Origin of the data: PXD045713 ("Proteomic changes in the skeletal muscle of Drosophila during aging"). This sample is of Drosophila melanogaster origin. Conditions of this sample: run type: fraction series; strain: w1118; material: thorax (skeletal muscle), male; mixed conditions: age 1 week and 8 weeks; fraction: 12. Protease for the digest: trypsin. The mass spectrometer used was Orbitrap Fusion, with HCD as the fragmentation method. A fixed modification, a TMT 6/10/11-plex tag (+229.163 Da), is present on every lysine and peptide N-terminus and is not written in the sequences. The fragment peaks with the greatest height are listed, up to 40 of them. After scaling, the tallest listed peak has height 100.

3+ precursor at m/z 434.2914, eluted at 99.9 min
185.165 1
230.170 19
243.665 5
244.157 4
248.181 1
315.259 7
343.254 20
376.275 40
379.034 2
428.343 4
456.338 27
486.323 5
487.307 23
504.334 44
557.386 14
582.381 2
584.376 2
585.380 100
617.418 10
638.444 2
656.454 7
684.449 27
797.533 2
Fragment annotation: 376.275 y_1 +K, 504.334 y_2 +Q, 617.418 y_3 +L, 343.254 b_1 +L, 456.338 b_2 +L, 585.380 b_3 +E, 684.449 b_4 +V, 797.533 b_5 +L, 486.323 y_2-H2O, 487.307 y_2-NH3, 244.157 y_2-NH3++, 315.259 a_1, 428.343 a_2, 557.386 a_3, 656.454 a_4, 230.170 tag ion
Proposed peptide: LLEVLQK (confidence 75%); LLEVIQK (confidence 20%)
Mass alone cannot separate the I and L versions.
Measured neutral mass: 1299.852 Da